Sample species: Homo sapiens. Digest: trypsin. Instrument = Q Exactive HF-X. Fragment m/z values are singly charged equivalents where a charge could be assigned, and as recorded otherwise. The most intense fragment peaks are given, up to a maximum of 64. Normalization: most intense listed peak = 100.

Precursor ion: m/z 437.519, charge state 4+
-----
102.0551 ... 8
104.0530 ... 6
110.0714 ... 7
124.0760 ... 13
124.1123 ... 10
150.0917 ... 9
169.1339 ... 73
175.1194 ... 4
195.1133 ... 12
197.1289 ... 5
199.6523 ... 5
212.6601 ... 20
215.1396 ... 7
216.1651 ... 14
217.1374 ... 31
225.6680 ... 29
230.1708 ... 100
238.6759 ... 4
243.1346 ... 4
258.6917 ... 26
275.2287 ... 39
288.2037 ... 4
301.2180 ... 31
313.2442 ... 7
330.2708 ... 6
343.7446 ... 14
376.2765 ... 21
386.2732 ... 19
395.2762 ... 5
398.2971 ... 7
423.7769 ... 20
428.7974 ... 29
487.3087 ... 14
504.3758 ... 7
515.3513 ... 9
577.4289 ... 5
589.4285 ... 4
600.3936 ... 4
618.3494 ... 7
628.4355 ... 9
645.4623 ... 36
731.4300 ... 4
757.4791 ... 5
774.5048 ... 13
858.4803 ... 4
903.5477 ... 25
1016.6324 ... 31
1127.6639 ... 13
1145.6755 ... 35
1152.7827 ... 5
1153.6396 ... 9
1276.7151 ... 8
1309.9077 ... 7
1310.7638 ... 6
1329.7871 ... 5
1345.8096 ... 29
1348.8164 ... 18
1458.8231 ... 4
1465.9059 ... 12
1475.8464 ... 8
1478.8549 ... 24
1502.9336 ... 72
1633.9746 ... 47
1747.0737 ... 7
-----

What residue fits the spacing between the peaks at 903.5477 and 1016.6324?
Peak-to-peak difference 113.0847; matches leucine or isoleucine (L/I), residue mass 113.0841.

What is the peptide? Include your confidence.
LMK[+229.1629]ELEEIRK[+229.1629] - 99%

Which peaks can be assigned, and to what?
102.06 is Imm-E | 104.05 is Imm-M | 217.14 is a_2+ | 230.17 is cleaved tag | 376.28 is y_1+ | 515.35 is y_2-NH3+ | 600.39 is int(K[+229.1629]EL) | 618.35 is int(MK[+229.1629]E) | 628.44 is y_3-NH3+ | 645.46 is y_3+ | 731.43 is b_4+ | 757.48 is y_4-NH3+ | 774.50 is y_4+ | 903.55 is y_5+ | 1016.63 is y_6+ | 1127.66 is y_7-H2O+ | 1145.68 is y_7+ | 1502.93 is y_8+ | 1633.97 is y_9+

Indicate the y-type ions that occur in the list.
y1, y3, y4, y5, y6, y7, y8 and y9.